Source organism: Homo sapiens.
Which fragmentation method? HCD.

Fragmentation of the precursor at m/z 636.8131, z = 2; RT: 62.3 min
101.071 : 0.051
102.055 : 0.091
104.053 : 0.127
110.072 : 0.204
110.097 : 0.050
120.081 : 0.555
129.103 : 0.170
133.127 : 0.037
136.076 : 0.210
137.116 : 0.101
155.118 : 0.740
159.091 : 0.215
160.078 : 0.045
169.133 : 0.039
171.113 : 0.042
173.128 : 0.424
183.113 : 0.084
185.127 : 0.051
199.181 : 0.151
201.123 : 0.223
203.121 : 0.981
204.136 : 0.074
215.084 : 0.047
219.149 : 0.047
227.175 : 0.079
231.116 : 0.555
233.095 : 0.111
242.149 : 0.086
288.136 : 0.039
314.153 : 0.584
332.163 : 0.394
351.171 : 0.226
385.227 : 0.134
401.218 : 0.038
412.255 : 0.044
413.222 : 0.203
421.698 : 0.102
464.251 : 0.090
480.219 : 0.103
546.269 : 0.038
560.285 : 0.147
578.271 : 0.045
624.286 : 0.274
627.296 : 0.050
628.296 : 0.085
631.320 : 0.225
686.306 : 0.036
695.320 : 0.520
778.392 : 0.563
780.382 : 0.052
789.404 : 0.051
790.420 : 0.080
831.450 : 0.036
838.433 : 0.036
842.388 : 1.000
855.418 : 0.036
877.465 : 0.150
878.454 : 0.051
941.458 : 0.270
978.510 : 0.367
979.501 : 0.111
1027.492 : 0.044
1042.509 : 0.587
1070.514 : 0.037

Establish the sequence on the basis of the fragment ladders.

Precursor at m/z 636.8131 and 2+, hence neutral mass 1271.612 Da.

y series, read from the C-terminus, starting from water plus a proton (19.018):
y2 204.136: +185.118 = tentatively G + K, order unknown
y3 351.171: +147.035 = M(+15.99)
y4 464.251: +113.080 = L/I
y5 624.286: +160.035 = C(+57.02)
y6 695.320: +71.034 = A
y7 842.388: +147.068 = F
y8 941.458: +99.070 = V
y9 1042.509: +101.051 = T
Between the last y ion and the whole peptide (MH+): 230.11 = tentatively E + T, or M + V, order unknown

For the b series, read from the N-terminus and start from a proton (1.007):
b2 231.116: +230.109 = tentatively E + T, or M + V, order unknown
b3 332.163: +101.047 = T

Sequence with mass gaps: (230.109 Da)TVFAC[Carbamidomethyl]LM[Oxidation](185.118 Da). Mass does not tell L from I, so L stands for either.

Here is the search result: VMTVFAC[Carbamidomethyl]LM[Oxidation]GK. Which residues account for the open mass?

- VM: calculated 230.109, observed 230.109
- GK: calculated 185.116, observed 185.118
Its calculated mass is 1271.608 Da, and the precursor gives 1271.612.

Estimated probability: 99%
Labelled peaks: [(842.39, "y7"), (203.12, "a2"), (1042.51, "y9"), (314.15, "b3-H2O"), (778.39, "y7-CH4SO"), (120.08, "F immonium"), (231.12, "b2"), (695.32, "y6"), (173.13, "internal TV-CO"), (332.16, "b3"), (978.51, "y9-CH4SO"), (624.29, "y5"), (941.46, "y8"), (351.17, "y3"), (631.32, "b6-H2O"), (201.12, "internal TV"), (413.22, "b4-H2O"), (129.10, "y1-H2O"), (877.47, "y8-CH4SO"), (560.29, "b5-H2O"), (104.05, "M immonium"), (233.10, "internal MT"), (421.70, "y7++"), (464.25, "y4"), (628.30, "parent-NH3++"), (183.11, "internal TV-H2O"), (204.14, "y2"), (215.08, "internal MT-H2O"), (578.27, "y10-H2O++")]